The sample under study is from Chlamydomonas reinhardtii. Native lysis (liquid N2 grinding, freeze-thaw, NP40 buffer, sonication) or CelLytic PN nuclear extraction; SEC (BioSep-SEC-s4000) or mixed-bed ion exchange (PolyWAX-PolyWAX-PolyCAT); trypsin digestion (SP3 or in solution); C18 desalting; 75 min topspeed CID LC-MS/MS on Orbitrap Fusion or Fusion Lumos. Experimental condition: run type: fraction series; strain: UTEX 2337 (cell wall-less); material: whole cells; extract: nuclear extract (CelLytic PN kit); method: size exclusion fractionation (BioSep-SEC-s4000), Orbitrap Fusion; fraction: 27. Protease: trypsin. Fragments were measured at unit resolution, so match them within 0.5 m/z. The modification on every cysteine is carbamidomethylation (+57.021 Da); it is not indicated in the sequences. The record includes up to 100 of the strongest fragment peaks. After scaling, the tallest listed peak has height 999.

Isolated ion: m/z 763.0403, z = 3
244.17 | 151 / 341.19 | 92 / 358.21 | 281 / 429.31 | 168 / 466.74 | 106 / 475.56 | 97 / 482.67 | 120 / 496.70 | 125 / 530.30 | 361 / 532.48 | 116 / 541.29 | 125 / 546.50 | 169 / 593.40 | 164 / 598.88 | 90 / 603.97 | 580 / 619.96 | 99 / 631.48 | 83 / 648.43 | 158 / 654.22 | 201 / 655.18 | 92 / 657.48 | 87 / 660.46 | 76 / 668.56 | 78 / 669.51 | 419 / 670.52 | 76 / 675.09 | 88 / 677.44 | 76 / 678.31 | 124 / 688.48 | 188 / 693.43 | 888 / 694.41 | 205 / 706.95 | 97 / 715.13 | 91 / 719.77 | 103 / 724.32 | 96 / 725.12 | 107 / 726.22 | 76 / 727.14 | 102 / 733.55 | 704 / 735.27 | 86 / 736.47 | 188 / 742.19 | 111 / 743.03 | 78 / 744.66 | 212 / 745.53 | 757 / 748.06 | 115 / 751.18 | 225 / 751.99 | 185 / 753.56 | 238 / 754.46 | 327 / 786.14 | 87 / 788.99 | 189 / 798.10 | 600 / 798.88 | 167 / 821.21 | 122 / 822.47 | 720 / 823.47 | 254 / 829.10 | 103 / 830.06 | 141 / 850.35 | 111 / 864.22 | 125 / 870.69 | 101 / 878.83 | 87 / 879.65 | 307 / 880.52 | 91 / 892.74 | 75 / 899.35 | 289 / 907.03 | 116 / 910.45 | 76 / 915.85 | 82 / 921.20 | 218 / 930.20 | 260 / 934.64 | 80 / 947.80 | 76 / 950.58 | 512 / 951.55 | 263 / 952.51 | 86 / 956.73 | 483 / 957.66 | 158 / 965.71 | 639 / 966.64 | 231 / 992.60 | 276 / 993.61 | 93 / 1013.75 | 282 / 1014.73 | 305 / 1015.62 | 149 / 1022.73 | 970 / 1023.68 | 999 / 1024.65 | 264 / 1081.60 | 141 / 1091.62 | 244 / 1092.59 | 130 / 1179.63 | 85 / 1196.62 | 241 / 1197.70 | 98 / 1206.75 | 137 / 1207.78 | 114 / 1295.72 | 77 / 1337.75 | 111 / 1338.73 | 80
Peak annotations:
1023.68: y18++
1022.73: b18++
693.43: y6
822.47: y7 or b7
733.55: y13++ or b13++
965.71: b17++
798.10: b14++
603.97: b11++
950.58: y8
956.73: b17-H2O++
669.51: b12++
530.30: y5
879.65: b15++
358.21: y3
992.60: b9
951.55: y8 M+1
930.20: b16++
1091.62: b10
1196.62: y10
694.41: y6 M+1
546.50: b10++
429.31: y4
648.43: y11++
244.17: y2
1081.60: y9
1206.75: b11
1092.59: b10 M+1
541.29: y9++
1207.78: b11 M+1
1337.75: b12
1197.70: y10 M+1
993.61: b9 M+1
598.88: y10++
1338.73: b12 M+1
1295.72: y11
660.46: b12-H2O++
Ranked matches:
- LQSQIDHAVVDMQEYTANPK (99%)
Mods: none | Elemental formula: C98H155N27O34S | Calculated mass: 2286.0950 Da | Mass error: +1.8 ppm | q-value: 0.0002 | Protein's organism: Chlamydomonas reinhardtii | Neutral mass: 2286.099 Da